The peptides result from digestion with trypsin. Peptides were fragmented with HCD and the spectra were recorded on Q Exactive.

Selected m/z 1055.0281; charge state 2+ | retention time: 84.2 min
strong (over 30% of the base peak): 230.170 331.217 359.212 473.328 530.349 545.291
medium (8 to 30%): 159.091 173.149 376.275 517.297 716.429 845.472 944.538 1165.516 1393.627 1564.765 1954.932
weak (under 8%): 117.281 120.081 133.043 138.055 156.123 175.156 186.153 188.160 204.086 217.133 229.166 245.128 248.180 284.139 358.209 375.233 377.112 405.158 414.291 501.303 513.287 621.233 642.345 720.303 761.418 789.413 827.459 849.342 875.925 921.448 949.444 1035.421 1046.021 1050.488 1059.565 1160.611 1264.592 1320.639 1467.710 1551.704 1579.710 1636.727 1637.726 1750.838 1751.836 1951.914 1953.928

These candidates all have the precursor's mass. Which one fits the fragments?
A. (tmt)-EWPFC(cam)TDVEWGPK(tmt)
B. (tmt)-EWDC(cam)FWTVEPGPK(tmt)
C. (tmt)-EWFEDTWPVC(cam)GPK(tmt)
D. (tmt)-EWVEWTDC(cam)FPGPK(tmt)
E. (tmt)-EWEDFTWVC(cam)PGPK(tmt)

Choice A, (tmt)-EWPFC(cam)TDVEWGPK(tmt). Matched ions (b and y): 24 for A, 10 for B, 10 for C, 10 for D and 10 for E.

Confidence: 99%
Annotated peaks: 120.081 -> F immonium, 133.043 -> C(cam) immonium, 159.091 -> W immonium, 217.133 -> PF-CO internal, 230.170 -> whole tag, 245.128 -> PF internal, 284.139 -> WP internal, 331.217 -> a1, 359.212 -> b1, 376.275 -> y1, 377.112 -> C(cam)TD internal, 405.158 -> PFC(cam) internal, 473.328 -> y2, 517.297 -> a2, 530.349 -> y3, 545.291 -> b2, 621.233 -> PFC(cam)TD internal, 642.345 -> b3, 716.429 -> y4, 720.303 -> PFC(cam)TDV internal, 761.418 -> a4, 789.413 -> b4, 827.459 -> y5-H2O, 845.472 -> y5, 875.925 -> y12++, 921.448 -> a5, 944.538 -> y6, 949.444 -> b5, 1046.021 -> precursor-H2O++, 1050.488 -> b6, 1059.565 -> y7, 1160.611 -> y8, 1165.516 -> b7, 1264.592 -> b8, 1320.639 -> y9, 1393.627 -> b9, 1467.710 -> y10, 1551.704 -> a10, 1564.765 -> y11, 1579.710 -> b10, 1636.727 -> b11, 1637.726 -> b11 iso1, 1750.838 -> y12, 1751.836 -> y12 iso1